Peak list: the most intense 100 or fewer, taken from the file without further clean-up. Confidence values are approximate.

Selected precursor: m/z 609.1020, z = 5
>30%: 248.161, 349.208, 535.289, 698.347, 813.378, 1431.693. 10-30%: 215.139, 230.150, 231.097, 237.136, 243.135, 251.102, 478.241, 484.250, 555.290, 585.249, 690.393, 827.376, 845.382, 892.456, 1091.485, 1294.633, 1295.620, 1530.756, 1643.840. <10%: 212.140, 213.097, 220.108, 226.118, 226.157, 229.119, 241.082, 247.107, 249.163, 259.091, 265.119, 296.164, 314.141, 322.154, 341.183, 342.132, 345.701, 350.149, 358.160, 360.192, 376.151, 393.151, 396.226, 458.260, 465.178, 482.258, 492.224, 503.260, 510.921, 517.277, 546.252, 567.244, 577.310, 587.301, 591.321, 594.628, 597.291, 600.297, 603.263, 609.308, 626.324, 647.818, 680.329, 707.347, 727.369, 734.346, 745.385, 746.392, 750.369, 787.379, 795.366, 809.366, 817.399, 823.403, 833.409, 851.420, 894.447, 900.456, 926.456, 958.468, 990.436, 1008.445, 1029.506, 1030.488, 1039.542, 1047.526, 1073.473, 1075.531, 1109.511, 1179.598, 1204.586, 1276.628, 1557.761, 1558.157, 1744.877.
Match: (cm)-ALEETKDLEYTIVHNGMLLDYWTTK, 0.15 / ALEETK(cm)DLEYTIVHNGMLLDYWTTK, 0.15
Too few site-determining ions to place the modification firmly.
Precursor neutral mass: 3040.474 Da
Fragment matches, assuming the first: 215.139 [a2] | 229.119 [int(DL)] | 230.150 [y2-18] | 231.097 [int(ET)] | 237.136 [int(VH)] | 241.082 [int(EE-18)] | 243.135 [b2] | 247.107 [int(YT-18)] | 248.161 [y2] | 249.163 [y2 isotope] | 259.091 [int(EE)] | 265.119 [int(YT)] | 322.154 [int(YW-28)] | 349.208 [y3] | 350.149 [int(YW)] | 358.160 [int(DLE)] | 458.260 [int(TKDL)] | 465.178 [int(DYW)] | 517.277 [y4-18] | 535.289 [y4] | 680.329 [y5-18] | 698.347 [y5] | 795.366 [y6-18] | 813.378 [y6] | 827.376 [b7-18] | 845.382 [b7] | 926.456 [y7] | 958.468 [b8] | 1039.542 [y8]

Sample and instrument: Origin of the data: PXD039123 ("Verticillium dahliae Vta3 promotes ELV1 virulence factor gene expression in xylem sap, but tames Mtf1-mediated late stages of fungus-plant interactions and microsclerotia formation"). The sample was sourced from Verticillium dahliae JR2. Mycelium grown 5 days in potato dextrose medium; protein extraction, GFP-Trap agarose pull-down, chloroform-methanol extraction, trypsin digest with RapiGest, StageTip cleanup; nanoLC-MS/MS on Q Exactive HF (HCD), MaxQuant/Perseus label-free analysis. Experimental condition: strain: JR2; material: mycelium; medium: potato dextrose medium; time: 5 days growth; extract: GFP-Trap pull-down eluate. Proteolysis was carried out with trypsin. For these measurements the instrument was Q Exactive HF. Peaks come from MaxQuant's processed lists, in which most multiply charged fragments are given as 1+.